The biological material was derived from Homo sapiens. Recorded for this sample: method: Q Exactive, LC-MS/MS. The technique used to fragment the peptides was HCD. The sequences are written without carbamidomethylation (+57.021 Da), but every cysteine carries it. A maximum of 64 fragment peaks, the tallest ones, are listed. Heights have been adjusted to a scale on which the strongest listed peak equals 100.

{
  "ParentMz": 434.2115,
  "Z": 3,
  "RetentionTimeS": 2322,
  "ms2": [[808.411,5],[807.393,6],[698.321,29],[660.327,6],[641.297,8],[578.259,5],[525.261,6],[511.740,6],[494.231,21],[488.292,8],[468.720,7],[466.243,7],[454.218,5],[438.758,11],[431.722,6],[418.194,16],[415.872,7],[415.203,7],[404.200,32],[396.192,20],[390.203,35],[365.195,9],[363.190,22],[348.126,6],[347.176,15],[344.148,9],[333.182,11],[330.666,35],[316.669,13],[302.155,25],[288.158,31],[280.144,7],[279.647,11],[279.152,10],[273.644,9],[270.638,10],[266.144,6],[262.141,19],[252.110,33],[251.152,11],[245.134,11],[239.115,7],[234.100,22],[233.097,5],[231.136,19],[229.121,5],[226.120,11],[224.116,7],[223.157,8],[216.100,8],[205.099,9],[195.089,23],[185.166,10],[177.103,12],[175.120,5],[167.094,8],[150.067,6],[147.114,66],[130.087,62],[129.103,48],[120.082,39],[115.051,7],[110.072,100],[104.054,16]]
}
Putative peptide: GGHLTHGFMTDK
ID confidence: very high
Next best: none close
PTMs: none
Chemical formula: C56H85N17O17S
Error: +7.4 ppm
Explained intensity: 70%
Order taken from the database: none
Fragment annotation:
- 104.054: imm M
- 110.072: imm H
- 115.051: b2
- 120.082: imm F
- 129.103: y1-H2O
- 130.087: y1-NH3
- 147.114: y1
- 167.094: int(GH-CO)
- 177.103: int(GF-CO)
- 195.089: int(GH)
- 205.099: int(GF)
- 223.157: int(HL-CO)
- 224.116: a3
- 233.097: int(MT)
- 234.100: b3-H2O
- 239.115: int(TH)
- 251.152: int(HL)
- 252.110: b3
- 262.141: y2
- 302.155: b6++
- 330.666: b7++
- 348.126: int(MTD)
- 363.190: y3
- 365.195: b4
- 404.200: b8++
- 415.203: y11+++
- 418.194: y7++
- 466.243: b5
- 468.720: y8++
- 494.231: y4
- 525.261: y9++
- 641.297: y5
- 660.327: b7
- 698.321: y6
- 807.393: b8